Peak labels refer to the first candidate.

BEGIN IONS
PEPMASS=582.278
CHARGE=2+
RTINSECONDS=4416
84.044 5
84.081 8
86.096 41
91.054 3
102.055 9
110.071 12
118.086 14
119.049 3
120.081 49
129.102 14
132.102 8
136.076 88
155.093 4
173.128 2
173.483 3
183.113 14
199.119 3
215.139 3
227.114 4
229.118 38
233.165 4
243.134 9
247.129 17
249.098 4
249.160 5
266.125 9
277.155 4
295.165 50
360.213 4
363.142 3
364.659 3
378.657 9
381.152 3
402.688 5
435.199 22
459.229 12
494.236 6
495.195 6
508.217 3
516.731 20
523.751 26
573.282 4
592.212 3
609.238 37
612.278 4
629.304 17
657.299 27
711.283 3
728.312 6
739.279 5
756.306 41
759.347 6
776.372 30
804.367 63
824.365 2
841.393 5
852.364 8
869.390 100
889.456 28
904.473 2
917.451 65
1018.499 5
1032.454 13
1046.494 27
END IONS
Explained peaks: y1 (132.10) | y2 (295.17) | b2 (266.13) | b3 (381.15) | b4 (495.20) | b5 (609.24) | b6 (756.31) | b6++ (378.66) | b7 (869.39) | b7++ (435.20) | b8 (1032.45) | b8++ (516.73) | y2-H2O (277.16) | b2-NH3 (249.10) | b3-H2O (363.14) | b5-NH3 (592.21) | b6-NH3 (739.28) | b7-NH3 (852.36) | b8-NH3++ (508.22) | a6 (728.31) | a7 (841.39) | imm(Q-NH3) (84.04) | imm(L/I) (86.10) | imm(H) (110.07) | imm(F) (120.08) | imm(Y) (136.08)
Best candidate: HQDNNFLYL [99%]
Chemical formula: C53H74N14O16; Theoretical neutral mass: 1162.5407 Da; Intensity explained: 53%; Bond coverage: 7 of 8; From protein: Xaa-Pro aminopeptidase 3 (XPNPEP3, Q9NQH7); Residues: 116-124; Protein's organism: Homo sapiens; Observed mass: 1162.541 Da; Stretches of unproven order: H1-Q2

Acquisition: The sample was taken from Homo sapiens. Sample conditions: run type: fraction series; strain: SK-N-MC expressing HLA-A*02:01; material: cells; health: Ewing sarcoma; treatment: interferon gamma; dose: 100 IU/mL; time: 24 h; extract: HLA class I peptides (bb7.2 immunoprecipitation); fraction: 6. Enzyme: none (no digestion step). Recorded with HCD fragmentation (instrument: Orbitrap Fusion).